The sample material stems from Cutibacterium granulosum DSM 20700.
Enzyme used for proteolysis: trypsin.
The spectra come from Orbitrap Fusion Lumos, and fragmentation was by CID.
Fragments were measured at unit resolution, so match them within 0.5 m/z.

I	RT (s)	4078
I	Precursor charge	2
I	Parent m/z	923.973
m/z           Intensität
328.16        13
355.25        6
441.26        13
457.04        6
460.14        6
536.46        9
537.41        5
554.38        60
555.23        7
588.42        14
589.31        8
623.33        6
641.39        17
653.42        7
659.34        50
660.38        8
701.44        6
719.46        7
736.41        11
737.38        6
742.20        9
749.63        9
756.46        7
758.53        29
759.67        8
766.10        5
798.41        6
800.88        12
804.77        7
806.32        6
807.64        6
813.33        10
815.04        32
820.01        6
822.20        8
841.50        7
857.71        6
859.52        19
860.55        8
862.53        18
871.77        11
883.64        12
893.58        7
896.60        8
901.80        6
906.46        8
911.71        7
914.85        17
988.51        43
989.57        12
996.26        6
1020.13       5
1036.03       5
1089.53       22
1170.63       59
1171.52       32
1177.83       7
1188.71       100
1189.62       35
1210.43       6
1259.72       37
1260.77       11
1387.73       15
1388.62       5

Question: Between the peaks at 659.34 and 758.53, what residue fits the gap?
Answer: The two peaks differ by 99.19; this matches valine (V), residue mass 99.07.

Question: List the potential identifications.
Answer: FGM[Oxidation]TAEHVVTVAQQLLS
Reliability: 0.99

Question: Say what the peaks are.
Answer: y5 at 588.42 | y6 at 659.34 | y7 at 758.53 | y8 at 859.52 | y15++ at 822.20 | b9 at 988.51 | b10 at 1089.53 | b11 at 1188.71 | b12 at 1259.72 | b13 at 1387.73 | b15++ at 815.04 | b16++ at 871.77 | y6-H2O at 641.39 | b11-H2O at 1170.63 | prec-H2O++ at 914.85 | y6 isotope at 660.38 | y7 isotope at 759.67 | y8 isotope at 860.55 | b9 isotope at 989.57 | b11-H2O isotope at 1171.52 | b11 isotope at 1189.62 | b12 isotope at 1260.77 | b13 isotope at 1388.62

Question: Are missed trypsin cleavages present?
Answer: It has none.

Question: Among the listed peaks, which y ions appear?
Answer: y5, y6, y7, y8 and y15.

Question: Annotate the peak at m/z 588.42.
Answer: The peak at m/z 588.42 is y5: the last 5 residues (QQLLS), charge 1+.

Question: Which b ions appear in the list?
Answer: b9, b10, b11, b12, b13, b15 and b16.